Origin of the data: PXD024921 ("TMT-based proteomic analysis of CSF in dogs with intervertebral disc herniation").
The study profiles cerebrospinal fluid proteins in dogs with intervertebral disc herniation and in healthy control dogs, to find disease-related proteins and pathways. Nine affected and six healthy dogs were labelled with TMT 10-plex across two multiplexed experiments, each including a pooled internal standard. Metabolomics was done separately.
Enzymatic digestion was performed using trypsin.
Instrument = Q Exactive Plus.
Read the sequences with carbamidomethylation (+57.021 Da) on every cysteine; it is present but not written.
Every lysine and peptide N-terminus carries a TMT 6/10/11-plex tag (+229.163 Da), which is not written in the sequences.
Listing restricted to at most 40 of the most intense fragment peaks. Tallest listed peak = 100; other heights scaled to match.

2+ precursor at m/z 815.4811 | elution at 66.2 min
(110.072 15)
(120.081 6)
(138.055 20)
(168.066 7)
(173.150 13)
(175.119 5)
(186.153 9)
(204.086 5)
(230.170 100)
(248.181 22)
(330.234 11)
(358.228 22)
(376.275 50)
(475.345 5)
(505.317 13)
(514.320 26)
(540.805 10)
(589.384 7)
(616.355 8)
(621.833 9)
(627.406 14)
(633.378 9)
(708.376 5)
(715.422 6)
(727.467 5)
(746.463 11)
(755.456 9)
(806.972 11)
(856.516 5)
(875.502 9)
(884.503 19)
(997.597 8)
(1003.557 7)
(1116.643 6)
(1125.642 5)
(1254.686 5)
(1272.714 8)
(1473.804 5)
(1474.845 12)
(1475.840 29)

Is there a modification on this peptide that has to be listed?
None.

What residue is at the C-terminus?
K = lysine.

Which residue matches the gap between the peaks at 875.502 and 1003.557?
A difference of 128.055 is observed; it matches glutamine (Q), residue mass 128.059.

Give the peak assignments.
* 376.275 = y(1) +K
* 505.317 = y(2) +E
* 875.502 = y(5) +QEL
* 1003.557 = y(6) +Q
* 1116.643 = y(7) +I
* 514.320 = b(3) +NVA
* 627.406 = b(4) +I
* 755.456 = b(5) +Q
* 1125.642 = b(8) +QEL
* 1254.686 = b(9) +E
* 727.467 = a(5)
* 806.972 = precursor-NH3++
* 230.170 = intact tag

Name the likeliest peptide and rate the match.
NVAIQQELEK
Reliability: 0.85
Runners-up: NVAIQEQLEK (0.15)

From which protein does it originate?
STAM-binding protein (STAMBP, A0A8C0SUA9), residues 135 to 144.

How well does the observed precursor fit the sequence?
Error -1.6 ppm vs. calculated m/z 815.4824.

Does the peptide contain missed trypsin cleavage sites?
None present.